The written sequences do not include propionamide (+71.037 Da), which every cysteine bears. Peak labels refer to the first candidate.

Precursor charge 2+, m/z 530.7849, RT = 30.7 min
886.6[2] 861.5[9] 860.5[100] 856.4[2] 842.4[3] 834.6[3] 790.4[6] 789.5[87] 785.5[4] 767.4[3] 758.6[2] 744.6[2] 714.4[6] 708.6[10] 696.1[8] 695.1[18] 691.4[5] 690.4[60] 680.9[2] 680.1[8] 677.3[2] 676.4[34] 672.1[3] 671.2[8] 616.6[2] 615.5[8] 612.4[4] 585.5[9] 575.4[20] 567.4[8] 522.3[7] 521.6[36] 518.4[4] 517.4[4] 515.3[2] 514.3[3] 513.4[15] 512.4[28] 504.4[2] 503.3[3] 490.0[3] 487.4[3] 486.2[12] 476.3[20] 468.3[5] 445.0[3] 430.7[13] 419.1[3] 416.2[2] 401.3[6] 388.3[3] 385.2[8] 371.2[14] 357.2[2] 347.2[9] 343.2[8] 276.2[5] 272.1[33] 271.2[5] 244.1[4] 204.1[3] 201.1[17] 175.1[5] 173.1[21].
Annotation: y1 +R (175.1) | y2 +T (276.2) | y3 +A (347.2) | y4 +E (476.3) | y5 +V (575.4) | y6 +D (690.4) | y7 +V (789.5) | y8 +A (860.5) | y8++ (430.7) | b2 +SI (201.1) | b3 +A (272.1) | b4 +V (371.2) | b5 +D (486.2) | b7 +VE (714.4) | b8 +A (785.5) | b9 +T (886.6) | b5-H2O (468.3) | b6-H2O (567.4) | b8-H2O (767.4) | a2 (173.1) | a4 (343.2) | parent-H2O++ (521.6) | y6 M+1 (691.4) | y7 M+1 (790.4) | y8 M+1 (861.5)
Putative IDs: {"SIAVDVEATR": "confident, 99%"}
Calculated mass: 1059.5560 Da | Intensity explained: 67%

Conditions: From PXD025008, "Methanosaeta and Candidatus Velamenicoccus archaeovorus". The sample: run type: fraction series; organism: Methanosaeta and Candidatus Velamenicoccus archaeovorus (enrichment culture); material: cells; medium: methanogenic medium with limonene as carbon source; extract: 10 000 S pellet (10kS cells); fraction: gel slice 04. Digestion: trypsin. Spectra were recorded on LTQ Orbitrap Velos using CID fragmentation. Fragment m/z values are accurate only to about 0.5.